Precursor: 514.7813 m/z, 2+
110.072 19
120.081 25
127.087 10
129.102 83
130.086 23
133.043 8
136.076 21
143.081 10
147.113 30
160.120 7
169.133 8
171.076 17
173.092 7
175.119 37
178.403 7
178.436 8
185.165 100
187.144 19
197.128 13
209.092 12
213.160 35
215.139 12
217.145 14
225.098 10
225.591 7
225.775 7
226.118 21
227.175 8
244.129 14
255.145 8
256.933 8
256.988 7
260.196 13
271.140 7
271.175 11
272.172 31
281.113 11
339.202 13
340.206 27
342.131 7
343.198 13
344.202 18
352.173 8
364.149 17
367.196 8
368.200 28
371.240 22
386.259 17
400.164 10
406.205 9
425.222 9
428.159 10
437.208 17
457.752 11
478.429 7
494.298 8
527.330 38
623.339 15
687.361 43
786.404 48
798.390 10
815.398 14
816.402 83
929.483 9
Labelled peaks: 133.043 is C(cam) immonium, 175.119 is y1+, 185.165 is a2+, 213.160 is b2+, 255.145 is y2-NH3+, 272.172 is y2+, 371.240 is y3+, 527.330 is y5+, 687.361 is y6+, 798.390 is y7-H2O+, 816.402 is y7+, 929.483 is y8+
Candidate: VIEC[Carbamidomethyl]GVVPR
How sure: very strong
Modified residues: carbamidomethylation on C4 | Monoisotopic mass: 1027.5485 Da | Intensity explained: 35% | Cleavages seen: 7 of 8 | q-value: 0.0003 | Order not shown by the fragments: G5-V6

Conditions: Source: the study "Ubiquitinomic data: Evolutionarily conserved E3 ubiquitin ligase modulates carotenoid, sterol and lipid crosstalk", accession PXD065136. The specimen is from Phaffia rhodozyma. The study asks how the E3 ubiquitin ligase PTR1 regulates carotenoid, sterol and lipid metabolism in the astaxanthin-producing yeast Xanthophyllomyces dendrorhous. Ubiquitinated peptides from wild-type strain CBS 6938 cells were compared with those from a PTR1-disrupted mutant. Sample conditions: strain: CBS 6938; material: cells; time: 12 h culture; extract: K-ε-GG ubiquitin remnant peptide enrichment. The digest was prepared with trypsin. The spectra come from Q Exactive HF-X, and fragmentation was by HCD.